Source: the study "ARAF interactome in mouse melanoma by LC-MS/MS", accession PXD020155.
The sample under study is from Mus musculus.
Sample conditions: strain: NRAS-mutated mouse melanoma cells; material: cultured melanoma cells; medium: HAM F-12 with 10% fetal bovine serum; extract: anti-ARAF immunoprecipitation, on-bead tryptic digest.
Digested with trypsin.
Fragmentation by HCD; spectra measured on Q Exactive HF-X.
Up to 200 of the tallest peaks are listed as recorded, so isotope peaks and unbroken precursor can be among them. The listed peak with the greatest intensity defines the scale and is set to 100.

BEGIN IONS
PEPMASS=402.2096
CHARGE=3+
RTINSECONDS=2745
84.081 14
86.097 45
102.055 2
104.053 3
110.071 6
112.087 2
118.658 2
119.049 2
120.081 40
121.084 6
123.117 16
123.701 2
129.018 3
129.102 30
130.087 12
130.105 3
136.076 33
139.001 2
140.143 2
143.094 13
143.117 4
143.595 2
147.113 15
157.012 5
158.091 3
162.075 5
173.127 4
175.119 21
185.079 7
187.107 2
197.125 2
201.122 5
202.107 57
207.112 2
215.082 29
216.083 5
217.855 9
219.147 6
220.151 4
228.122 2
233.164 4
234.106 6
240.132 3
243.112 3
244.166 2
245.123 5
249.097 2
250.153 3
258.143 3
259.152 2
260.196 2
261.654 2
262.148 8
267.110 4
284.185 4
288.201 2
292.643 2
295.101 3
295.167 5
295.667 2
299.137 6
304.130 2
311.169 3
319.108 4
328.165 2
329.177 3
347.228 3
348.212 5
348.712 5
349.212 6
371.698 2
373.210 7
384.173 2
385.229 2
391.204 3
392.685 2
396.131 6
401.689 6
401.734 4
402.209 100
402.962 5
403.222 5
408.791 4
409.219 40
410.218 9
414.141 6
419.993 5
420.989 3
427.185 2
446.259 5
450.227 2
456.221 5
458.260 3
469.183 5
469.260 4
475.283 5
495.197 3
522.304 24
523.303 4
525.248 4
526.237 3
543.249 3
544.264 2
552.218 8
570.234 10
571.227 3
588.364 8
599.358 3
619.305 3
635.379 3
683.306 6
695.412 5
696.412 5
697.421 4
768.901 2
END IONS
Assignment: EHM[Oxidation]VGIIFSR [99%]
Modifications: oxidation on M3
Molecular formula: C53H85N15O15S
Monoisotopic mass: 1203.6070 Da
Intensity explained: 42%
From protein: E3 ubiquitin-protein ligase MYCBP2 (Mycbp2, Q7TPH6)
Protein's organism: Mus musculus
Residues whose order the peaks leave open: E1-H2, V4-G5
Identified fragments:
imm(L/I)	86.10
a1	102.06
imm(M)	104.05
imm(H)	110.07
imm(R-NH3)	112.09
imm(F)	120.08
imm(F) isotope	121.08
y1-NH3	158.09
y1	175.12
y2-NH3	245.12
b2-H2O	249.10
y4++	261.65
y2	262.15
b2	267.11
int. M[Oxidation]VG	304.13
y3-H2O	391.20
b3-H2O	396.13
parent+++	402.21
y3	409.22
b3	414.14
b4-H2O	495.20
y4	522.30
y4 isotope	523.30
b5-H2O	552.22
b5	570.23
y5	635.38
b6	683.31